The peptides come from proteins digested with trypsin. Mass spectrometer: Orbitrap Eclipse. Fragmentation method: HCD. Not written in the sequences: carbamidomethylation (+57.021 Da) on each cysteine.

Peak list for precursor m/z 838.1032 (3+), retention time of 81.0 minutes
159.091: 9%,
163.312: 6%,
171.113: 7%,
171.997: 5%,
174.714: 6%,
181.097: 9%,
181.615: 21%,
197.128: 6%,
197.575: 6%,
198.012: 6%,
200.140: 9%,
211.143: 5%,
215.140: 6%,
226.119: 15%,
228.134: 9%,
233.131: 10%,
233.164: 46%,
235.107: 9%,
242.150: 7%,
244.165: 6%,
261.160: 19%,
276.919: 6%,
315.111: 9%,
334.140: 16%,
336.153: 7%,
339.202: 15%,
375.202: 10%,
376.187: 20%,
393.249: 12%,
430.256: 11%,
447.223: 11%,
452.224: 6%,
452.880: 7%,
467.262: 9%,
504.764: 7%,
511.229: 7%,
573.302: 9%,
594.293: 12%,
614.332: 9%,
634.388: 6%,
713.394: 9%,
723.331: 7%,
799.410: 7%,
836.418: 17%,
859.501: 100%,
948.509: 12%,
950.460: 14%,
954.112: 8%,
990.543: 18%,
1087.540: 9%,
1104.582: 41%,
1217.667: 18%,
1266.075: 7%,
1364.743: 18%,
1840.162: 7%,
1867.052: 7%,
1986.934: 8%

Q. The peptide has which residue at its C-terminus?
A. K (lysine).

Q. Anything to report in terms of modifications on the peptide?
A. No, none to report.

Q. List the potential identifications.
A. {"FIDFALENPTFLNMPQLQFVK": 0.99}

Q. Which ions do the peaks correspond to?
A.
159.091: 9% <n/a>,
163.312: 6% <n/a>,
171.113: 7% <n/a>,
171.997: 5% <n/a>,
174.714: 6% <n/a>,
181.097: 9% <n/a>,
181.615: 21% <n/a>,
197.128: 6% <y3++>,
197.575: 6% <n/a>,
198.012: 6% <n/a>,
200.140: 9% <int(LN-CO)>,
211.143: 5% <n/a>,
215.140: 6% <n/a>,
226.119: 15% <int(PQ)>,
228.134: 9% <int(LN)>,
233.131: 10% <n/a>,
233.164: 46% <a2+>,
235.107: 9% <n/a>,
242.150: 7% <int(QL)>,
244.165: 6% <n/a>,
261.160: 19% <b2+>,
276.919: 6% <n/a>,
315.111: 9% <n/a>,
334.140: 16% <int(DFA)>,
336.153: 7% <n/a>,
339.202: 15% <int(PQL)>,
375.202: 10% <int(FLN)>,
376.187: 20% <b3+>,
393.249: 12% <y3+>,
430.256: 11% <y7++>,
447.223: 11% <int(IDFA)>,
452.224: 6% <n/a>,
452.880: 7% <n/a>,
467.262: 9% <int(PQLQ)>,
504.764: 7% <n/a>,
511.229: 7% <n/a>,
573.302: 9% <int(PTFLN)>,
594.293: 12% <b5+>,
614.332: 9% <int(PQLQF)>,
634.388: 6% <y5+>,
713.394: 9% <int(PQLQFV)>,
723.331: 7% <n/a>,
799.410: 7% <n/a>,
836.418: 17% <b7+>,
859.501: 100% <y7+>,
948.509: 12% <n/a>,
950.460: 14% <b8+>,
954.112: 8% <n/a>,
990.543: 18% <y8+>,
1087.540: 9% <n/a>,
1104.582: 41% <y9+>,
1217.667: 18% <y10+>,
1266.075: 7% <n/a>,
1364.743: 18% <y11+>,
1840.162: 7% <n/a>,
1867.052: 7% <n/a>,
1986.934: 8% <n/a>

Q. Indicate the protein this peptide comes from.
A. Hsc70-interacting protein 2 (HIP-R, Q86DS1), residues 16 to 36.

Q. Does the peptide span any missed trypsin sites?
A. None were missed.

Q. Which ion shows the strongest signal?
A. The annotation at m/z 859.501 is y7+, which stands for the last 7 residues (PQLQFVK), charge 1+.

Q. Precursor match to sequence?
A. A theoretical m/z of 838.1030 puts the error at +0.2 ppm.